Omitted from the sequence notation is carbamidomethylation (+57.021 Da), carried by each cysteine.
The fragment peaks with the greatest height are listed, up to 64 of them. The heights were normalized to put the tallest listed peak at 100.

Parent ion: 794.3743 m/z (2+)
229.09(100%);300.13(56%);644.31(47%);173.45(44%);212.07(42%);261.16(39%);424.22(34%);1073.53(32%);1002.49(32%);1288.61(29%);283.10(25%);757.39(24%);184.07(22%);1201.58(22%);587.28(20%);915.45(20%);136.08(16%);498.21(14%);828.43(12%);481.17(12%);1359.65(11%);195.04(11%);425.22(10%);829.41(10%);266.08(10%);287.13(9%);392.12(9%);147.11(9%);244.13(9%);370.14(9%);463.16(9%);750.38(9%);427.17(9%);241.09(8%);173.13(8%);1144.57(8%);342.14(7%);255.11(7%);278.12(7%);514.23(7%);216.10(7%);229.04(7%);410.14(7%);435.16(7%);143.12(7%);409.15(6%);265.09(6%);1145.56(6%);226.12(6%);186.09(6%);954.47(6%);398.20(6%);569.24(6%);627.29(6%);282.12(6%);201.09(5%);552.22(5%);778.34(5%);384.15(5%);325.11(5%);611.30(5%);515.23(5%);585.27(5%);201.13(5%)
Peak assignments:
- 147.11: y1 +K
- 261.16: y2 +N
- 424.22: y3 +Y
- 587.28: y4 +Y
- 644.31: y5 +G
- 757.39: y6 +L
- 828.43: y7 +A
- 915.45: y8 +S
- 1002.49: y9 +S
- 1073.53: y10 +A
- 1144.57: y11 +A
- 1201.58: y12 +G
- 1288.61: y13 +S
- 1359.65: y14 +A
- 229.09: b2 +NN
- 300.13: b3 +A
- 515.23: b6 +SGA
- 244.13: y2-NH3
- 212.07: b2-NH3
- 282.12: b3-H2O
- 283.10: b3-NH3
- 370.14: b4-NH3
- 569.24: b7-NH3
- 186.09: int(NA)
- 216.10: int(ASG)
- 287.13: int(ASGA)
- 384.15: int(GYY)
- 136.08: imm(Y)
Proposed peptide: NNASGAASSALGYYNK, very strong
Calculated monoisotopic mass: 1586.7325 Da; Mass error: +1.0 ppm; Matched intensity: 67%; Cleavages seen: 14 of 15; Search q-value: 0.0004; Protein's organism: Fusobacterium nucleatum; Residues whose order the peaks leave open: none

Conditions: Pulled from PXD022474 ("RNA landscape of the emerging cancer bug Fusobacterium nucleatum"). The sample is from Fusobacterium nucleatum subsp. nucleatum ATCC 23726. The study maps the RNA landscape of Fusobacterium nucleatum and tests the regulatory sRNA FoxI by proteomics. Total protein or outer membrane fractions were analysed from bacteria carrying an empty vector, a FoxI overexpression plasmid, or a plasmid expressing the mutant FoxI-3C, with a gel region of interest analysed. Sample conditions: strain: ATCC 23726. The protease here was trypsin. Data were collected with HCD fragmentation on Orbitrap Fusion.